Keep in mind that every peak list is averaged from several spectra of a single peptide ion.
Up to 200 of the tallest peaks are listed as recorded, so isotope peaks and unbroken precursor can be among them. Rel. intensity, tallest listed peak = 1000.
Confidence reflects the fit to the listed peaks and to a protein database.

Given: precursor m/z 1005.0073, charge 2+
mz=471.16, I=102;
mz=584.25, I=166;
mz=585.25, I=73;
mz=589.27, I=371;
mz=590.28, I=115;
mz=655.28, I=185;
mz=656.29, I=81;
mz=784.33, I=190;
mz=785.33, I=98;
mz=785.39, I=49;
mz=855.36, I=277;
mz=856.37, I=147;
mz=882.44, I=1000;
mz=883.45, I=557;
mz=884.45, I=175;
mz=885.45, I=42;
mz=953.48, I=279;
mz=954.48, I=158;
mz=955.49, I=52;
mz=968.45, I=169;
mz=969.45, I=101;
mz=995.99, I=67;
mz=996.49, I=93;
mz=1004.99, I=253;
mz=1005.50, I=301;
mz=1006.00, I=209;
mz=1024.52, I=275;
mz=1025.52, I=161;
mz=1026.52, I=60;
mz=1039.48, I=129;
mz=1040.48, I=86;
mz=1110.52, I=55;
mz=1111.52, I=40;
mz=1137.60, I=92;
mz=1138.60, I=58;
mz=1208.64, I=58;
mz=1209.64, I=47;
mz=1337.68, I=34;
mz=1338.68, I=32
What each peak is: b4-NH3+ at 471.16, b5-NH3+ at 584.25, b5-NH3+ isotope at 585.25, y5+ at 589.27, y5+ isotope at 590.28, b6-NH3+ at 655.28, b6-NH3+ isotope at 656.29, b7-NH3+ at 784.33, b7-NH3+ isotope at 785.33, y7+ at 785.39, b8-NH3+ at 855.36, b8-NH3+ isotope at 856.37, y8+ at 882.44, y8+ isotope at 883.45, y8+ 2nd isotope at 884.45, y8+ 3rd isotope at 885.45, y9+ at 953.48, y9+ isotope at 954.48, y9+ 2nd isotope at 955.49, b9-NH3+ at 968.45, b9-NH3+ isotope at 969.45, p-H2O++ at 995.99, p-NH3++ at 996.49, p++ at 1004.99, p++ isotope at 1005.50, p++ 2nd isotope at 1006.00, y10+ at 1024.52, y10+ isotope at 1025.52, y10+ 2nd isotope at 1026.52, b10-NH3+ at 1039.48, b10-NH3+ isotope at 1040.48, b11-NH3+ at 1110.52, b11-NH3+ isotope at 1111.52, y11+ at 1137.60, y11+ isotope at 1138.60, y12+ at 1208.64, y12+ isotope at 1209.64, y13+ at 1337.68, y13+ isotope at 1338.68
Peptide: QTEELAEAIAAPPVPSEEK
Est. probability: 0.90
Explained intensity: 100%
Bond coverage: 8 of 18
Order not shown by the fragments: Q1-A6, P13-V14, P15-K19

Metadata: The sample was prepared from Zea mays. Fragmentation was carried out by CID.